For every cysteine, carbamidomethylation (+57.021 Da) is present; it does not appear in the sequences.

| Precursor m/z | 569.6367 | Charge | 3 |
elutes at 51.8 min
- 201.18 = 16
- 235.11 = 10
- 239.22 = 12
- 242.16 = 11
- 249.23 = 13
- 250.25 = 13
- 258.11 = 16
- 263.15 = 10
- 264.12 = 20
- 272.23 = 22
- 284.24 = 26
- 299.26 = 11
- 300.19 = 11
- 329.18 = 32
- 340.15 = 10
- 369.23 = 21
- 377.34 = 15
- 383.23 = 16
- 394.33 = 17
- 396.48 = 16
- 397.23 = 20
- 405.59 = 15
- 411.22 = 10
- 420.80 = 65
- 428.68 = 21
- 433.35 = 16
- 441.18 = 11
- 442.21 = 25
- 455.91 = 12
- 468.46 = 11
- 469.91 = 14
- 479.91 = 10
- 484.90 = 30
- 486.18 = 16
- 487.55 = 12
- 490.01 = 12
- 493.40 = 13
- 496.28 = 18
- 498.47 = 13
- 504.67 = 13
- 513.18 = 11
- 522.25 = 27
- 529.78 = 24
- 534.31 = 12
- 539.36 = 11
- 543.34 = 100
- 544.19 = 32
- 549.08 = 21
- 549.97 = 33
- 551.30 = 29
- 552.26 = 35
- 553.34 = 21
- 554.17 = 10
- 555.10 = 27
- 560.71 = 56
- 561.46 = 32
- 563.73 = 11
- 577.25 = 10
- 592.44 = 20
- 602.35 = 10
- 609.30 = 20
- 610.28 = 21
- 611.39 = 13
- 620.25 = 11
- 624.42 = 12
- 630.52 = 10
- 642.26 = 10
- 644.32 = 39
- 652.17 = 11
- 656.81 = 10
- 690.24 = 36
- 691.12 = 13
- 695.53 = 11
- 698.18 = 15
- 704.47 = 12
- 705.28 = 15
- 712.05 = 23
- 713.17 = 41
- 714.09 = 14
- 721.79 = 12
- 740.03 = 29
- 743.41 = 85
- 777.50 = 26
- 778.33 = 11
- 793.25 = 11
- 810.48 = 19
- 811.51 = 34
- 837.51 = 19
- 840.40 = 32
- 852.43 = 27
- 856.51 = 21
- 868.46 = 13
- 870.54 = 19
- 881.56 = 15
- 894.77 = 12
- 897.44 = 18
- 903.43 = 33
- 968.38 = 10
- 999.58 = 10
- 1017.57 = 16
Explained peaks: 486.18 = y4, 543.34 = y5 +G, 690.24 = y6 +F, 837.51 = y7 +F, 498.47 = y9^2+ +AS, 740.03 = y13^2+, 870.54 = b8, 1017.57 = b9 +F, 544.19 = y5 13C, 691.12 = y6 13C
Best candidate: DLSK(+6.02)FDASFFGVHPK(+6.02)
Confidence in the match: near certain, 99%
Modifications: a heavy SILAC label on K4 and a heavy SILAC label on K15; Calculated mass: 1705.8867 Da; Precursor error: +0.9 ppm; Bond coverage: 6 of 14; Measured neutral mass: 1705.888 Da; Order not fixed by the main ion series: D1-L2, S3-D6, A7-S8, V12-K15

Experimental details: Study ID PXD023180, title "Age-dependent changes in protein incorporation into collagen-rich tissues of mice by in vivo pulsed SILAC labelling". The sample was obtained from Mus musculus. Sample conditions: treatment: pulsed SILAC heavy lysine diet. Digestion: trypsin. Tandem mass spectra were obtained by CID. MS2 resolution: low (0.5 m/z tolerance).